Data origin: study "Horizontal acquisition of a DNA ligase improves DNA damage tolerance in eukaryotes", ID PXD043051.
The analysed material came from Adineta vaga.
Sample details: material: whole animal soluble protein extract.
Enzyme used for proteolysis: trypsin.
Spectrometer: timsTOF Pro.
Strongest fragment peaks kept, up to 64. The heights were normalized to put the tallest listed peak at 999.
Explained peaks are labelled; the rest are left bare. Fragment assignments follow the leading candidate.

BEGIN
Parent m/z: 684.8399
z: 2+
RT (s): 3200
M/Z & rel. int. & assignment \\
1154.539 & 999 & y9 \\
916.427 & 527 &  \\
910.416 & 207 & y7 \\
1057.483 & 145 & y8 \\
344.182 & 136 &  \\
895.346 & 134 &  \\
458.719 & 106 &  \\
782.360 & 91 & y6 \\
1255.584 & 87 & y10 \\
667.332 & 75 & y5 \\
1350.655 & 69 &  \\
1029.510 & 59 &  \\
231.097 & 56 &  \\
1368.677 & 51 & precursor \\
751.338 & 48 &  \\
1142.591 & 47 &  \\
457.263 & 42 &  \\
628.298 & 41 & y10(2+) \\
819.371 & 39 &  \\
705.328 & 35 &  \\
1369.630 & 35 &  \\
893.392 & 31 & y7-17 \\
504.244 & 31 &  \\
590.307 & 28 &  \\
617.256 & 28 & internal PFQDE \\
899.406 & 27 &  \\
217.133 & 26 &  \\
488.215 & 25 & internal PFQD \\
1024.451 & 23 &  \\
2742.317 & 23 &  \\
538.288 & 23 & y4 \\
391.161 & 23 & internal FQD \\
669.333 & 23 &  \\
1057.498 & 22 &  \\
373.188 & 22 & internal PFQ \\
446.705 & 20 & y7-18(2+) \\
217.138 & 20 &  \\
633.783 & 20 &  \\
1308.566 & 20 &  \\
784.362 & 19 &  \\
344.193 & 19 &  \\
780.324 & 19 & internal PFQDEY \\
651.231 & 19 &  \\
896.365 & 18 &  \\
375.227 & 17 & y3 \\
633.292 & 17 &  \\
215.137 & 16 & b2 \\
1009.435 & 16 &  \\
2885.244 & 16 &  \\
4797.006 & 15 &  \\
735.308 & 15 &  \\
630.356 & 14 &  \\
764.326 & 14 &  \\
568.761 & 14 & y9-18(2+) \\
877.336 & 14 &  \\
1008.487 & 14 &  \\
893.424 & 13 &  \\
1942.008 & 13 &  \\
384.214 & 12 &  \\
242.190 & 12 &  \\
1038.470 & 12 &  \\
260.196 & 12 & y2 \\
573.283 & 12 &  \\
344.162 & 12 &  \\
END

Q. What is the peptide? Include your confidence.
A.
1. LTPFQDEYDIK (very strong)

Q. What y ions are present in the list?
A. y2, y3, y4, y5, y6, y7, y8, y9 and y10.

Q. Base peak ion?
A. The peak at m/z 1154.539 comes from y9, that is, the last 9 residues (PFQDEYDIK), charge 1+.